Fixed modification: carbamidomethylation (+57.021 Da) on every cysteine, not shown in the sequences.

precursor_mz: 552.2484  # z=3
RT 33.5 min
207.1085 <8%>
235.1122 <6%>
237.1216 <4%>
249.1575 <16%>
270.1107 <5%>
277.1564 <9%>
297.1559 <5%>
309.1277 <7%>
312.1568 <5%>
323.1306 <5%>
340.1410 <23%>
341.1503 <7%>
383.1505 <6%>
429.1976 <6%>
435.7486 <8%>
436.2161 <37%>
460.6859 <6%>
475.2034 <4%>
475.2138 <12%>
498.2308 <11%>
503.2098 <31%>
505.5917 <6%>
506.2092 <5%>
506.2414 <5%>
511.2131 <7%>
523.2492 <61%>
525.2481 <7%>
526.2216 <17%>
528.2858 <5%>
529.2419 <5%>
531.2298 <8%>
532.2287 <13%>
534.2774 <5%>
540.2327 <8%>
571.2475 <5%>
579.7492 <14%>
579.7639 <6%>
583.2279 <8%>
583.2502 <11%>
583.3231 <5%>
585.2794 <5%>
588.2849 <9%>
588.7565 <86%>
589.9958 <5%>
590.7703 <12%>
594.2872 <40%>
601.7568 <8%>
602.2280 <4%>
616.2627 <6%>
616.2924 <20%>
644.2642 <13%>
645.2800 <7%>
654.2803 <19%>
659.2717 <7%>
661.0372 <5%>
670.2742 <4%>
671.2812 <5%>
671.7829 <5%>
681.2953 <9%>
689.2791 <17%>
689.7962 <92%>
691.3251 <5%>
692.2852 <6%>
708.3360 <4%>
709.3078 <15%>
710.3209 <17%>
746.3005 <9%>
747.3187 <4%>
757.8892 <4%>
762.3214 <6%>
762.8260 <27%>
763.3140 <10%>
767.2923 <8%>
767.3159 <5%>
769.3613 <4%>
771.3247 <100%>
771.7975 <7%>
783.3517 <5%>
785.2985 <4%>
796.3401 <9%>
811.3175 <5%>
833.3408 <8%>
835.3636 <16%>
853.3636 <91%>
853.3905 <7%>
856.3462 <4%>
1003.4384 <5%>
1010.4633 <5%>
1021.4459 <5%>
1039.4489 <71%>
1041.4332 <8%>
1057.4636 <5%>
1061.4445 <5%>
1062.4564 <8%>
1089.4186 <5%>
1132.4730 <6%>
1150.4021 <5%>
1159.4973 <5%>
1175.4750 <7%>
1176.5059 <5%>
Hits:
1. IYAMHWGSDASSSSR (prob. 99%)
Modifications: none; Theoretical neutral mass: 1653.7206 Da; Error: +1.7 ppm; Bond coverage: 11 of 14; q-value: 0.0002; Order not shown by the fragments: S12-R15
Annotated peaks: 249.1575 = a2, 277.1564 = b2, 436.2161 = y4, 503.2098 = internal YAMH, 511.2131 = y10-H2O²⁺, 523.2492 = y5, 526.2216 = internal AMHW, 531.2298 = b9²⁺, 579.7492 = y11-H2O²⁺, 588.7565 = y11²⁺, 594.2872 = y6, 616.2924 = b5, 645.2800 = y12-H2O²⁺, 654.2803 = y12²⁺, 689.7962 = y13²⁺, 692.2852 = y7-NH3, 709.3078 = y7, 762.3214 = y14-H2O²⁺, 762.8260 = y14-NH3²⁺, 771.3247 = y14²⁺, 796.3401 = y8, 835.3636 = y9-H2O, 853.3636 = y9, 1021.4459 = y10-H2O, 1039.4489 = y10, 1061.4445 = b9, 1132.4730 = b10, 1159.4973 = y11-NH3, 1176.5059 = y11

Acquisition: The sample was prepared from Adineta vaga. Digestion was done with trypsin. Acquired on timsTOF Pro.